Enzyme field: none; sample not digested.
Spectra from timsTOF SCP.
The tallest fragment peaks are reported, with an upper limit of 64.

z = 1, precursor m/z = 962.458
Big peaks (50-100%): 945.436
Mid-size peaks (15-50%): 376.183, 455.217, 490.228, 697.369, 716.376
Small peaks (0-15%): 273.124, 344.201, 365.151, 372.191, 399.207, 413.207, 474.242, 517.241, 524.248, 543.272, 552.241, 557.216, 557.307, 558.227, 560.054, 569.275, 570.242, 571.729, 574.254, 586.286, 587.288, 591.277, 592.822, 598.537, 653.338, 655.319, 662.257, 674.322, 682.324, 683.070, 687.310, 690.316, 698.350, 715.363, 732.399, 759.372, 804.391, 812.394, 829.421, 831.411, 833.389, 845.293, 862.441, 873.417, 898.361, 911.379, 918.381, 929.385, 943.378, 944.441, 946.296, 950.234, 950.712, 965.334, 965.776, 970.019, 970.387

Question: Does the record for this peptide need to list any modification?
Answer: No, none.

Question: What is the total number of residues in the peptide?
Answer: The peptide is 9 residues long.

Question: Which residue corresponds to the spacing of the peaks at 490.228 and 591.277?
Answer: Observed difference: 101.049. Matching residue: threonine (T). Residue mass: 101.048.

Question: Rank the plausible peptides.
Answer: ASNVTNKND
Confidence in the match: 99%

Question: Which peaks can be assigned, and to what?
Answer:
y3: 376.183
y4: 490.228
y5: 591.277
y7: 804.391
b3: 273.124
b4: 372.191
b6: 587.288
b7: 715.363
b8: 829.421
y5-NH3: 574.254
y8-H2O: 873.417
b5-H2O: 455.217
b6-H2O: 569.275
b6-NH3: 570.242
b7-H2O: 697.369
b7-NH3: 698.350
b8-NH3: 812.394
a4: 344.201
precursor-H2O: 944.441
precursor-NH3: 945.436

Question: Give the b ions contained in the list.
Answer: b3, b4, b6, b7 and b8.

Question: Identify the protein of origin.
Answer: RNA-binding protein Raly (RALY, Q9UKM9), residues 7 to 15.

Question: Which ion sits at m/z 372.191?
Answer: m/z 372.191, ion b4, the first 4 residues (ASNV), charge 1+.

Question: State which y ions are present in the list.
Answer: y3, y4, y5 and y7.